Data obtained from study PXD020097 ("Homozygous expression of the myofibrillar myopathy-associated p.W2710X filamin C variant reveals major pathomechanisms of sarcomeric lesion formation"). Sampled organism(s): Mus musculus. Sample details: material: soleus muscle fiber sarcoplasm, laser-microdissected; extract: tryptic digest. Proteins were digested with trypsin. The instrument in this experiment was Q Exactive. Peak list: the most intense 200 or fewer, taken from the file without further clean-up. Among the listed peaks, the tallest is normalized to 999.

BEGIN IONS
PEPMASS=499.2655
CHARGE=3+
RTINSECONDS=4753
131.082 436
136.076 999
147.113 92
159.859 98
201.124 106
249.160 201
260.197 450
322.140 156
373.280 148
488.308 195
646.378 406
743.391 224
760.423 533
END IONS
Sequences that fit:
1) SAYLMGLNSADLLK [0.99]
Modifications: none; Calculated monoisotopic mass: 1494.7752 Da; Intensity explained: 90%; Cleavages seen: 7 of 13; Measured neutral mass: 1494.775 Da; Order not shown by the fragments: S1-Y3, L4-L7, S9-A10
Labelled peaks: 136.076 -> Imm-Y, 760.423 -> y7, 260.197 -> y2, 131.082 -> a2, 646.378 -> y6, 743.391 -> y7-17, 488.308 -> y4, 322.140 -> b3, 373.280 -> y3, 147.113 -> y1